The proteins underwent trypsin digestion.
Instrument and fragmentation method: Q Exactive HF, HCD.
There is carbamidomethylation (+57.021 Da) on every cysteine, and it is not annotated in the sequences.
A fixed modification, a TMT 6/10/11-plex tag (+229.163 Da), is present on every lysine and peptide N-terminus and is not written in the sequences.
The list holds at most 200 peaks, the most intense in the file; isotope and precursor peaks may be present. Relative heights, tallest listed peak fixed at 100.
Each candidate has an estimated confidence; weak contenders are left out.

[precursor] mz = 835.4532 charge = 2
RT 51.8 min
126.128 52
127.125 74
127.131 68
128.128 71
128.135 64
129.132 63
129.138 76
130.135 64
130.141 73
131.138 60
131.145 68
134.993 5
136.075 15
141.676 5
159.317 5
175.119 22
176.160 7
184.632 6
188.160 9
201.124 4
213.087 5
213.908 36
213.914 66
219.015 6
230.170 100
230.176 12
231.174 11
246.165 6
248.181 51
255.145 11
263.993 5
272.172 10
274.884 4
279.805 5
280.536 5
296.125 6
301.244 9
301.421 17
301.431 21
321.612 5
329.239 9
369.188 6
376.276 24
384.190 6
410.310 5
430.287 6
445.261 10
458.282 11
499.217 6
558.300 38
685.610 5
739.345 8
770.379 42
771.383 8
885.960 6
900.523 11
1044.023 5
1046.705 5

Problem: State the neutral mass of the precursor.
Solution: The calculation (m/z − 1.00728) × 2 returns 1668.892 Da.

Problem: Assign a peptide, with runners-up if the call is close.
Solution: VELTLDPDTANPR, probability 0.99

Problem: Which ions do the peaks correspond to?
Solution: tag reporter (126.13), tag reporter (127.13), tag reporter (127.13), tag reporter (128.13), tag reporter (128.14), tag reporter (129.13), tag reporter (129.14), tag reporter (130.14), tag reporter (130.14), tag reporter (131.14), tag reporter (131.15), y1+ (175.12), tag ion (230.17), tag ion M+1 (231.17), y2-NH3+ (255.15), y2+ (272.17), a1+ (301.24), b1+ (329.24), y3-NH3+ (369.19), int. TANP (384.19), a2+ (430.29), b2+ (458.28), int. PDTAN (499.22), y5+ (558.30), y7+ (770.38), y7+ M+1 (771.38), b6+ (900.52)

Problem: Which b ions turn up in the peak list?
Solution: b1, b2 and b6.

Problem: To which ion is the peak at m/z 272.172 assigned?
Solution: m/z 272.172: y2+, the last 2 residues (PR), charge 1+.

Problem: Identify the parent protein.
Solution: E3 ubiquitin-protein ligase TRIM7 (Trim7, Q923T7), residues 341 to 353.

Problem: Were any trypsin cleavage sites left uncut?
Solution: The peptide contains none.